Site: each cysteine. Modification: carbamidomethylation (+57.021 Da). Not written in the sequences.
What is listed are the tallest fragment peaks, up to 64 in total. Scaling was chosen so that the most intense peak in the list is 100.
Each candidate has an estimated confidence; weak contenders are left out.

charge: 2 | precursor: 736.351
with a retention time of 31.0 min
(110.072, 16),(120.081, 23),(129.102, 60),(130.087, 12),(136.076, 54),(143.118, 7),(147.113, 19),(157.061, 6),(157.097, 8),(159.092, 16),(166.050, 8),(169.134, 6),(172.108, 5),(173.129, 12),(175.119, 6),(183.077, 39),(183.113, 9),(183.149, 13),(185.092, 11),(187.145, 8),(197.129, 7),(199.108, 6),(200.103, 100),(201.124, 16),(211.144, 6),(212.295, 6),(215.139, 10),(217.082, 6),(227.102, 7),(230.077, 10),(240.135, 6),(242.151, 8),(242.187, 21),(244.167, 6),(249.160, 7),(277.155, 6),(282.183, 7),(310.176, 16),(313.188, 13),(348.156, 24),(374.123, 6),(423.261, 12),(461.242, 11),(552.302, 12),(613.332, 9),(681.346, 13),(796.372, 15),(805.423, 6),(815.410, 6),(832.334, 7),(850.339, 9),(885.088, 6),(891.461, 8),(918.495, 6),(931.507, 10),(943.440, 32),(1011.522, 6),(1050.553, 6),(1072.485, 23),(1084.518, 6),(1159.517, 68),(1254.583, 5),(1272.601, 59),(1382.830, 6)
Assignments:
mz,ion
147.113,y1
310.176,y2
423.261,y3
552.302,y4
681.346,y5
796.372,y6
943.440,y7
1072.485,y8
1159.517,y9
1272.601,y10
200.103,b2
313.188,b3
129.102,y1-H2O
130.087,y1-NH3
1254.583,y10-H2O
183.077,b2-NH3
172.108,a2
173.129,int. LS-CO
183.113,int. LS-H2O
201.124,int. LS
217.082,int. SE
242.151,int. QL
249.160,int. LY-CO
277.155,int. LY
374.123,int. DEE
120.081,imm F
136.076,imm Y
Sequences that fit:
- AQLSEFDEELYK | 99%
Mods: none
Share of listed intensity explained: 67%
Bonds covered: 10 of 11
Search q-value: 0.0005
Measured neutral mass: 1470.687 Da
Residues whose order the peaks leave open: A1-Q2

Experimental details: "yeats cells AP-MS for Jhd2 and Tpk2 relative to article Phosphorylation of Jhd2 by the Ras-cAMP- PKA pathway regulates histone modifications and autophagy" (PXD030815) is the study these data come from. Sample species: Saccharomyces cerevisiae. Sample details: material: affinity-purified protein complexes from cell lysate; medium: YPD rich medium; time: grown to OD600 1.0; extract: anti-FLAG or IgG bead affinity purification, on-bead trypsin digest. Protease for the digest: trypsin. Acquisition: HCD on Q Exactive HF.